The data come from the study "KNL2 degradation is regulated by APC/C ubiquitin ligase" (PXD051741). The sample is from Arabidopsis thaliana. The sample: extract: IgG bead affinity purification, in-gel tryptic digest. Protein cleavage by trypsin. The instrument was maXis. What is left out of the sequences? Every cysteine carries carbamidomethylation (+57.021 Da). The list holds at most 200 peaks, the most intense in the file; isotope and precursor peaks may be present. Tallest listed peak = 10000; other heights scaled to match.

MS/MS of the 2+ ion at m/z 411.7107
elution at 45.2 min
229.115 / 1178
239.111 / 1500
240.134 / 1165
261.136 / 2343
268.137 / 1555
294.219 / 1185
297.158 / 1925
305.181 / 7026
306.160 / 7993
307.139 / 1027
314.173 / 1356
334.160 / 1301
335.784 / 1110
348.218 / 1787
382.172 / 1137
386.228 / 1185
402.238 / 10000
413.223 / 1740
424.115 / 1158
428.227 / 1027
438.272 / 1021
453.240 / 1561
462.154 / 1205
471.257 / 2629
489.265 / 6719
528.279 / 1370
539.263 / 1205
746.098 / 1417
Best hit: FWSPTGK, probable, 85%
Modifications: none | Elemental formula: C40H55N9O10 | Calculated monoisotopic mass: 821.4072 Da | Error: -0.4 ppm | Intensity explained: 54% | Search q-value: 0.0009 | Specificity: one end was not made by the enzyme | Order not shown by the fragments: F1-W2, T5-K7
Fragment ions: 305.181 (y3); 306.160 (a2); 334.160 (b2); 402.238 (y4); 471.257 (y5-H2O); 489.265 (y5)